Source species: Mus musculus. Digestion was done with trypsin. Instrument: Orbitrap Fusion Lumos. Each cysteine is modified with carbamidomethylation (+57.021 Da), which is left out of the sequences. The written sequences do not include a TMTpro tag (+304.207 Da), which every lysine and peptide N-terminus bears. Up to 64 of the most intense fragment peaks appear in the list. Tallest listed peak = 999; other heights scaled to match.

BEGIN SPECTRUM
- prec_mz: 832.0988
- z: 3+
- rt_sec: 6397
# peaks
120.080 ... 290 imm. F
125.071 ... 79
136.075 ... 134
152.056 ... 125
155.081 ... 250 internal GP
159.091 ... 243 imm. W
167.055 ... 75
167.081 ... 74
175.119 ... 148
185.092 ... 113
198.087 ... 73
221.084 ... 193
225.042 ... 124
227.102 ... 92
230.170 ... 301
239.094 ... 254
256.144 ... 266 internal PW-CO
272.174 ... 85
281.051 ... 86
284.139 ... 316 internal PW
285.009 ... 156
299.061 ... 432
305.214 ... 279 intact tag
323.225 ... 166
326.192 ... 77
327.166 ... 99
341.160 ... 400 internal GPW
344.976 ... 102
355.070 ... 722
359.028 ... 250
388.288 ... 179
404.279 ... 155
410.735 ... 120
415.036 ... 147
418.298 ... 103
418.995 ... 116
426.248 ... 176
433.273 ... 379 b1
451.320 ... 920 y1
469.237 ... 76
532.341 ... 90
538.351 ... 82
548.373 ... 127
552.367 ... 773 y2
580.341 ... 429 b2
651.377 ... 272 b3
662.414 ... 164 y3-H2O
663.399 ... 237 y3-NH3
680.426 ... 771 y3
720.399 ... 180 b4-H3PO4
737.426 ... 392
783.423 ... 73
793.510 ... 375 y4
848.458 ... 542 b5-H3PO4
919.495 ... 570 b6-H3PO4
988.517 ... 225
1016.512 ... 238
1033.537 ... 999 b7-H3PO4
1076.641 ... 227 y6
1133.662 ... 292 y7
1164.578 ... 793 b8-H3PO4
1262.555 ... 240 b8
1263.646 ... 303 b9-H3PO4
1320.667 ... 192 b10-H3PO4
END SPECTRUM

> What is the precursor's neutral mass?
With 1.00728 as the proton mass, (m/z − 1.00728) × 3 = 2493.275 Da.

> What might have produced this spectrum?
QFAS[Phospho]QANMVGPWIQTK
How sure: 99%

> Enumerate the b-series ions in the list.
b1, b2, b3 and b8.